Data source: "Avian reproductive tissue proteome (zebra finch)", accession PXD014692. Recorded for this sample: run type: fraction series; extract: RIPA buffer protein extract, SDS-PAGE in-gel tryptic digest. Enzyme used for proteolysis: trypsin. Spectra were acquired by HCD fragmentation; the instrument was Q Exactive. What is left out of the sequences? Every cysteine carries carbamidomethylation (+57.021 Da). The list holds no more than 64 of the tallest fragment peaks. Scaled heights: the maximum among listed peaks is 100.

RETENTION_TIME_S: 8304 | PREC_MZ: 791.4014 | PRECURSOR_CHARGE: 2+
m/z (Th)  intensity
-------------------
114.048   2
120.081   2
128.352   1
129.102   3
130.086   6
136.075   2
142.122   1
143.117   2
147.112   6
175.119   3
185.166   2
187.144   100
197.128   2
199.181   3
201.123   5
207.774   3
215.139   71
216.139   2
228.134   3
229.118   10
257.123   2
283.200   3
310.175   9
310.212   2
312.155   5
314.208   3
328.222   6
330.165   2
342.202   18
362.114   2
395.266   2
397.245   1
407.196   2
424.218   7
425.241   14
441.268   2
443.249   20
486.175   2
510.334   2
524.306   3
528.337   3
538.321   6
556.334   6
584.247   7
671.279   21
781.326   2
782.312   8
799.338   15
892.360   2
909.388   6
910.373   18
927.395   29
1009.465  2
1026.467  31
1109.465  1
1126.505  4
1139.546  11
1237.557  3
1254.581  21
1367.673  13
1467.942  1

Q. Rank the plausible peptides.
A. TLLDLVQQSCNYK [0.99]

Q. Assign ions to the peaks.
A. 129.102 -> y1-H2O, 130.086 -> y1-NH3, 136.075 -> imm. Y, 147.112 -> y1, 187.144 -> a2, 197.128 -> b2-H2O, 201.123 -> int(LD-CO), 215.139 -> b2, 228.134 -> int(VQ), 229.118 -> int(LD), 257.123 -> int(QQ), 310.175 -> y2, 310.212 -> b3-H2O, 328.222 -> b3, 342.202 -> int(LLD), 362.114 -> int(SCN), 407.196 -> y3-NH3, 424.218 -> y3, 425.241 -> b4-H2O, 441.268 -> int(LDLV), 443.249 -> b4, 528.337 -> a5, 538.321 -> b5-H2O, 556.334 -> b5, 584.247 -> y4, 671.279 -> y5, 781.326 -> y6-H2O, 782.312 -> y6-NH3, 799.338 -> y6, 909.388 -> y7-H2O, 910.373 -> y7-NH3, 927.395 -> y7, 1026.467 -> y8, 1139.546 -> y9, 1237.557 -> y10-NH3, 1254.581 -> y10, 1367.673 -> y11

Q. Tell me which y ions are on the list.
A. y1, y2, y3, y4, y5, y6, y7, y8, y9, y10 and y11.